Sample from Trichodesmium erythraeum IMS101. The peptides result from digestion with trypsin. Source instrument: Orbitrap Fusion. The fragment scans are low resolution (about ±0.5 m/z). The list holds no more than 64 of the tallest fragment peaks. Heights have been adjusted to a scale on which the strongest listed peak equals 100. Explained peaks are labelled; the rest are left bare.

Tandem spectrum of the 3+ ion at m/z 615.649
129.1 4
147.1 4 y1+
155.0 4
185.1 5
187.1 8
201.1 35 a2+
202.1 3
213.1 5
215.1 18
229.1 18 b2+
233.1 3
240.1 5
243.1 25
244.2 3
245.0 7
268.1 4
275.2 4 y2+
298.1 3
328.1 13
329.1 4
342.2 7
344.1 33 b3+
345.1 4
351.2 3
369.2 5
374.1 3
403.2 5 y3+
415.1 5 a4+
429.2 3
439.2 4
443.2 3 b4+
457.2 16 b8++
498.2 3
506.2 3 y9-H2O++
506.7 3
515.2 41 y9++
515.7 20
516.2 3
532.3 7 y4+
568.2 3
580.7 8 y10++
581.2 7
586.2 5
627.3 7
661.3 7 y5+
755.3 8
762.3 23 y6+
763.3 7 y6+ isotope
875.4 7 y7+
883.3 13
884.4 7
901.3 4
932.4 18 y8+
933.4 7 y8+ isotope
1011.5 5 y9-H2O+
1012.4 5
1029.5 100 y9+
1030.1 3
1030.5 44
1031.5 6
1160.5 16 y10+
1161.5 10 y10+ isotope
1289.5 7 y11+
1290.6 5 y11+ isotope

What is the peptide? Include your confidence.
VEDVLEMPGLTEEQKK (prob. 99%)

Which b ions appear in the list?
b2, b3, b4 and b8.